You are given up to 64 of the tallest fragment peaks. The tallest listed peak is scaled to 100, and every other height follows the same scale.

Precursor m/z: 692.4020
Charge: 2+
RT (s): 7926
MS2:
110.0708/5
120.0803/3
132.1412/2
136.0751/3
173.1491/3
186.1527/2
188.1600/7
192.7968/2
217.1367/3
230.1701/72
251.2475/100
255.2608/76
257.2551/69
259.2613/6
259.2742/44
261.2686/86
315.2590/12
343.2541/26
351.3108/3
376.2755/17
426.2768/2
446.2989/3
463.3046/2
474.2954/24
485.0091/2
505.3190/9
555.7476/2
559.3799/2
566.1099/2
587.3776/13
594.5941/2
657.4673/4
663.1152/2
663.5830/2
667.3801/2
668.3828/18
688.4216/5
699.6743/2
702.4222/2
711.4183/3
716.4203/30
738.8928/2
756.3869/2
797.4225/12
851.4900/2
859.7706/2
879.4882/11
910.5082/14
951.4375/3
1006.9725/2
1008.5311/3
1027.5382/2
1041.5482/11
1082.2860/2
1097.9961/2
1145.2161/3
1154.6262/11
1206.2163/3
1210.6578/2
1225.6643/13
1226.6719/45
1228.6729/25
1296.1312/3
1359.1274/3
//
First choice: [TMT6plex]-LMLEYEK[TMT6plex], 99%
Modified residues: a TMT 6/10/11-plex tag on the N-terminus and a TMT 6/10/11-plex tag on K7; Formula: C58[13C]8H108N10[15N]2O17S; Precursor error: +0.7 ppm; Explained intensity: 33%; Bonds covered: 6 of 6; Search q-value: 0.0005; Observed mass: 1382.789 Da
Peak assignments:
imm. Y	136.08
intact tag	230.17
a1	315.26
b1	343.25
y1	376.28
a2	446.30
b2	474.30
y2	505.32
a3	559.38
b3	587.38
y3	668.38
a4	688.42
b4	716.42
y4	797.42
a5	851.49
b5	879.49
y5	910.51
b6	1008.53
y6	1041.55

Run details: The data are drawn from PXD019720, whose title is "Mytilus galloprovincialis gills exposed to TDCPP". Organism of origin: Mytilus galloprovincialis. Sample conditions: run type: fraction series; material: gills; mixed conditions: control, solvent control (acetone) and TDCPP 10 µg/L at 7 and 28 days; extract: high pH reversed-phase peptide fraction; fraction: fraction 5. Protein digestion was performed with trypsin. Recorded on LTQ Orbitrap Elite.